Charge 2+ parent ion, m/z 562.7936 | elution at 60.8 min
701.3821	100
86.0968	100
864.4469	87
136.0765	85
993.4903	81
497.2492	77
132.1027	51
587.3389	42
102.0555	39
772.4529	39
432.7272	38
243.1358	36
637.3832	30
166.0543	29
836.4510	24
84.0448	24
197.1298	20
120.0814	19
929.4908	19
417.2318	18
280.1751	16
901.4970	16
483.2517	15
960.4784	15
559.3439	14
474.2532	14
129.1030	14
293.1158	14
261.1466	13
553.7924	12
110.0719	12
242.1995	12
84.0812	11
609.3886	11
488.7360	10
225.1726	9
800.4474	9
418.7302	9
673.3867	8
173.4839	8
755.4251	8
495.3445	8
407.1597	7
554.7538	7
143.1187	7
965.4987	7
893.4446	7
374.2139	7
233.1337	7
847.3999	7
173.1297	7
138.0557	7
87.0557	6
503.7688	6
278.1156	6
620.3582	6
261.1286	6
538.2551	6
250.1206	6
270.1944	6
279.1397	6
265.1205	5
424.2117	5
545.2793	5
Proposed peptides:
* RIM[Oxidation]GINYEI (prob. 0.99)
Theoretical neutral mass: 1123.5696 Da
Precursor error: +2.7 ppm
Backbone bonds with an ion: 7 of 8
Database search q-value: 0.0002
Source protein: Multiple PDZ domain protein (MPDZ, O75970)
Location: 543-551
Neutral mass: 1123.573 Da
Stretches of unproven order: R1-I2
Assignments: imm(E-H2O) = 84.04, imm(L/I) = 86.10, imm(N) = 87.06, imm(E) = 102.06, y1+ = 132.10, imm(Y) = 136.08, internal IM[Oxidation]-CO = 233.13, a2+ = 242.20, y2-H2O+ = 243.14, internal NY-CO = 250.12, internal IM[Oxidation] = 261.13, y2+ = 261.15, internal YE-CO = 265.12, b2+ = 270.19, internal NY = 278.12, internal YE = 293.12, internal NYE = 407.16, b3+ = 417.23, y3+ = 424.21, b7++ = 432.73, b4+ = 474.25, b8-NH3++ = 488.74, b8++ = 497.25, y4+ = 538.26, parent-H2O++ = 553.79, a5+ = 559.34, b5+ = 587.34, b6-CH4SO+ = 637.38, a6+ = 673.39, b6+ = 701.38, b7-CH4SO+ = 800.45, a7+ = 836.45, b7+ = 864.45, b8-CH4SO+ = 929.49, a8+ = 965.50, b8+ = 993.49

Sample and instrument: In terms of species, the sample is from Homo sapiens. Was there a digestion step? No, the peptides were measured without protease treatment. Instrument and fragmentation method: Orbitrap Fusion, HCD.